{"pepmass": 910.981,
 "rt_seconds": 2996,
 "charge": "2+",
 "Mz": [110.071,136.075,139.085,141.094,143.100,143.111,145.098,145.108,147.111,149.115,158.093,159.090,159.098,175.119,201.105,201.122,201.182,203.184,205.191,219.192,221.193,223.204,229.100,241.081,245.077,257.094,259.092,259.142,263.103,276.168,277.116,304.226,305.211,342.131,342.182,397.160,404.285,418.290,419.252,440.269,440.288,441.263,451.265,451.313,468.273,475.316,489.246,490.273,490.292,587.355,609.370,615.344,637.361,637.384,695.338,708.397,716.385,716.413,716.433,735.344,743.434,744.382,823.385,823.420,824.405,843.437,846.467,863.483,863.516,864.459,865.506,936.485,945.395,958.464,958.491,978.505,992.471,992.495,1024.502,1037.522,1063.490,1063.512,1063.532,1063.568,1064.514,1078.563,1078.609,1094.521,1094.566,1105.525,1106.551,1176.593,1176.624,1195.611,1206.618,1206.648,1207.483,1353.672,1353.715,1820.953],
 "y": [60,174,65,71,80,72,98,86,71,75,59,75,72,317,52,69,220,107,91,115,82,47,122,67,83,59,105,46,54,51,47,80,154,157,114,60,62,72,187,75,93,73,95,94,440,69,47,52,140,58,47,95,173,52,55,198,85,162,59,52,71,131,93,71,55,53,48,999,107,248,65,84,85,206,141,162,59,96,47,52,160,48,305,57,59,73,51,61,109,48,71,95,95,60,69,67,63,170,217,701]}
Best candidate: (+304.21)-YFEVDFPMIVTR
Confidence in the match: 0.99
Modified residues: an iTRAQ 8-plex tag on the N-terminus; Elemental formula: C79[13C]7H129N18[15N]O22S; Explained intensity: 38%; Precursor neutral mass: 1819.947 Da; Order not shown by the fragments: P7-V10
Explained peaks: y1+ 175.119, y2+ 276.168, y6+ 716.413, y7+ 863.483, y8+ 978.505, y10+ 1206.618, y11+ 1353.672, b1+ 468.273, b2+ 615.344, b3+ 744.382, b5+ 958.491, y1-NH3+ 158.093, y2-NH3+ 259.142, y7-NH3+ 846.467, a1+ 440.288, a2+ 587.355, a3+ 716.385, prec+ 1820.953, internal PMI 342.182, Imm-Y 136.075, cleaved tag 305.211

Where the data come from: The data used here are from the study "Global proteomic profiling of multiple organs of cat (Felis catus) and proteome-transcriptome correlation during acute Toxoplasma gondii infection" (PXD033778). Species sampled: Felis catus. The protease used was trypsin. Tandem mass spectra were obtained on TripleTOF 5600.